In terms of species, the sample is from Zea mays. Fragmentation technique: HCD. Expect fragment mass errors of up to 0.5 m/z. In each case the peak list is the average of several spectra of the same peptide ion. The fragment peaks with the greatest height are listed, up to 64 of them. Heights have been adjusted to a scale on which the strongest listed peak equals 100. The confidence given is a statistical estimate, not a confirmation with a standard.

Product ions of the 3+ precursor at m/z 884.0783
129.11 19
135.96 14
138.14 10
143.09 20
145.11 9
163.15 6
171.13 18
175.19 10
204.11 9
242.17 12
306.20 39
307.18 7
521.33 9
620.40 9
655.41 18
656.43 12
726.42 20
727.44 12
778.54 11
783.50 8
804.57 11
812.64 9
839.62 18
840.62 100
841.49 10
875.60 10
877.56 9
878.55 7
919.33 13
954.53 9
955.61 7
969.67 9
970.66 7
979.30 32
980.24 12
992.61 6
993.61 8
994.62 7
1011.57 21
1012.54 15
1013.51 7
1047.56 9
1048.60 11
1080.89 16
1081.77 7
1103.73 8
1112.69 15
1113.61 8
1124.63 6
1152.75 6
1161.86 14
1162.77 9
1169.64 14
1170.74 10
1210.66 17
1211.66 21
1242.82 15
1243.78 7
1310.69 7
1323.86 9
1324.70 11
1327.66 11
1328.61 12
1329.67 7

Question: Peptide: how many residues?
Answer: Residues: 26.

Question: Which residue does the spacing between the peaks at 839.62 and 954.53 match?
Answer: Spacing 114.91 -> aspartate (D), residue mass 115.03.

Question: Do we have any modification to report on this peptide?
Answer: Nope.

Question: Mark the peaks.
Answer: y1 = 175.19; y2 = 306.20; y5 = 655.41; y6 = 726.42; y7 = 839.62; y8 = 954.53; y9 = 1011.57; y10 = 1112.69; y11 = 1169.64; y13 = 1327.66; b2 = 171.13; b3 = 242.17; b11 = 1047.56; b12 = 1210.66; b13 = 1323.86; y9-H2O = 993.61; y11-NH3 = 1152.75; y13-NH3 = 1310.69; y6 isotope = 727.44; y9 isotope = 1012.54; y10 isotope = 1113.61; y11 isotope = 1170.74

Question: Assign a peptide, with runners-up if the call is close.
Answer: AVAADPNGHDVYIGTGTGDLASFDMR
Certainty: almost certain

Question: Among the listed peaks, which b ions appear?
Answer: b2, b3, b11, b12 and b13.